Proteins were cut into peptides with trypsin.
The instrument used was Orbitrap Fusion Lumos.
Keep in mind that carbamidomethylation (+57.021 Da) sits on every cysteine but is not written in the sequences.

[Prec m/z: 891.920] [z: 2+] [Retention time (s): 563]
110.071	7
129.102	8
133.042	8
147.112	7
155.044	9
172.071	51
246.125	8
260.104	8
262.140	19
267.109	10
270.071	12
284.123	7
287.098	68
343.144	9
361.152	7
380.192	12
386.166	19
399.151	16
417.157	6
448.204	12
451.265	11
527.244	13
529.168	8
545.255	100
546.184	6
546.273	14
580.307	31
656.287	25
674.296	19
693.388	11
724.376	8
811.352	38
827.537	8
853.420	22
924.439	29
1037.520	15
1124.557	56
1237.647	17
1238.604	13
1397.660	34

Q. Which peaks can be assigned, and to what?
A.
m/z 110.07: immonium H
m/z 129.10: y(1)-H2O+
m/z 133.04: immonium C(cam)
m/z 147.11: y(1)+
m/z 155.04: b(2)-NH3+
m/z 172.07: b(2)+
m/z 260.10: int. VC
m/z 262.14: y(2)+
m/z 267.11: int. HE
m/z 270.07: b(3)-NH3+
m/z 284.12: int. EPG
m/z 287.10: b(3)+
m/z 343.14: int. CIS-H2O
m/z 361.15: int. CIS
m/z 380.19: int. LHE
m/z 386.17: b(4)+
m/z 399.15: int. PGED
m/z 448.20: y(4)+
m/z 451.27: int. SILH
m/z 527.24: y(5)-H2O+
m/z 529.17: b(5)-NH3+
m/z 545.26: y(5)+
m/z 546.27: b(10)-H2O++
m/z 656.29: y(6)-H2O+
m/z 674.30: y(6)+
m/z 811.35: y(7)+
m/z 924.44: y(8)+
m/z 1037.52: y(9)+
m/z 1124.56: y(10)+
m/z 1237.65: y(11)+
m/z 1397.66: y(12)+

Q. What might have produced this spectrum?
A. NGDVCISILHEPGEDK (confidence 99%)

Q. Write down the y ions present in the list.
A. y1, y2, y4, y5, y6, y7, y8, y9, y10, y11 and y12.